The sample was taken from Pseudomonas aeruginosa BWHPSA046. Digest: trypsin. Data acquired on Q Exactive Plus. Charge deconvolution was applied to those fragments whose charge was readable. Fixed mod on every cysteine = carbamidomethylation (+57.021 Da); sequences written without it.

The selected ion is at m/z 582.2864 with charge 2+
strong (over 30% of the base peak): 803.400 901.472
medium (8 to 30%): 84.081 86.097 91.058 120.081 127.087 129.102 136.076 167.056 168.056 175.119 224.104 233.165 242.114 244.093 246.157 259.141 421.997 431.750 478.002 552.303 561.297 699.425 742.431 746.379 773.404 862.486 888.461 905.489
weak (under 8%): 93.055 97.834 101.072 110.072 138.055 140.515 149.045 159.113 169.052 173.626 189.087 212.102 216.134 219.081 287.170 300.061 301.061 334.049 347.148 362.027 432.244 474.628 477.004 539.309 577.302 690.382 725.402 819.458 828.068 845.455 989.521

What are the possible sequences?
SSSVGGQSLDAR (99%)

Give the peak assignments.
86.097 (L/I immonium); 101.072 (Q immonium); 175.119 (y1); 244.093 (b3-H2O); 246.157 (y2); 561.297 (y5); 746.379 (y7); 803.400 (b9); 989.521 (y10)